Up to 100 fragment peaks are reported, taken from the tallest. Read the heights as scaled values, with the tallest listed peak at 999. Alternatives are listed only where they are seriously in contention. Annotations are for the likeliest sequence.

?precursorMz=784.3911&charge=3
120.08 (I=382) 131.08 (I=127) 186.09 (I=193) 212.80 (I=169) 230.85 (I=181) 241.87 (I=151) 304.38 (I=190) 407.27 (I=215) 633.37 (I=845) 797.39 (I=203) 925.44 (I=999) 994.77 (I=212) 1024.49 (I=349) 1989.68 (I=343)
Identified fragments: 407.27: y3; 633.37: y5; 797.39: b8; 925.44: b9; 1024.49: b10; 186.09: internal GQ; 120.08: Imm-F
Match: SIVHSSEGQVFSSEIMPEFIK
Estimated probability: 90%
Modified residues: none | Error: -0.0 ppm | Share of listed intensity explained: 70% | Cleavages seen: 5 of 20 | Protein: HEAT repeat-containing protein 1 (LOC113501109, A0A7E5WB88) | Location: 708-728 | Taxon: Trichoplusia ni | Precursor neutral mass: 2350.151 Da

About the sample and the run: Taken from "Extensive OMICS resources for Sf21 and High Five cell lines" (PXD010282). The study's record names Spodoptera frugiperda and Trichoplusia ni. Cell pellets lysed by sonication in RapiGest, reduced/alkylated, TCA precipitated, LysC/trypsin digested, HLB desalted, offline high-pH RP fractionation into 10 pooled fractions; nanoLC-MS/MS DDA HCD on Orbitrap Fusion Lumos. Experimental condition: strain: High Five; material: cells; extract: tryptic peptides, high pH reversed-phase prefractionated; method: MaxQuant Andromeda peak list, HCD FTMS. Enzyme: trypsin. Processing: isotope clusters collapsed and converted to charge 1; other peaks left as measured.